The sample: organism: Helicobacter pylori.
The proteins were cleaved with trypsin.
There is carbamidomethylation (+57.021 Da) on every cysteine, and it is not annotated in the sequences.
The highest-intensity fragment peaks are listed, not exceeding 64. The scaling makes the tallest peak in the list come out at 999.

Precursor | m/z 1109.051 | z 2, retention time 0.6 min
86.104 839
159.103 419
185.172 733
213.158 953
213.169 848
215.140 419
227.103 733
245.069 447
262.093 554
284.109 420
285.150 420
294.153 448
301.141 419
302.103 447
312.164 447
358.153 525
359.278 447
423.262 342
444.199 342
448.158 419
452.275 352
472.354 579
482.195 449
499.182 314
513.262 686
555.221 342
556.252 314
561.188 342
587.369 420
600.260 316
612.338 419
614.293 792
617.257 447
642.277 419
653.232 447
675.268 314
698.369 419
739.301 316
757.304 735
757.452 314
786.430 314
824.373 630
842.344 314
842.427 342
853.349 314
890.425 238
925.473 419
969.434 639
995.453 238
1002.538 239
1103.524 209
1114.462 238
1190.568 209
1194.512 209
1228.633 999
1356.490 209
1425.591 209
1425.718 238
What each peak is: 213.158 (b2); 359.278 (y3); 472.354 (y4); 587.369 (y5); 757.452 (y7); 842.427 (b7); 925.473 (b8-CH4SO); 1002.538 (y9); 1228.633 (y11); 1425.718 (y13-CH4SO)
Candidate: VLITDWNM[Oxidation]PEMNGLDLVIK (prob. 90%)
Modifications: oxidation on M8
Chemical formula: C99H161N23O30S2
Calculated mass: 2216.1221 Da
Share of listed intensity explained: 19%
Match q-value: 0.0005
Organism: Helicobacter pylori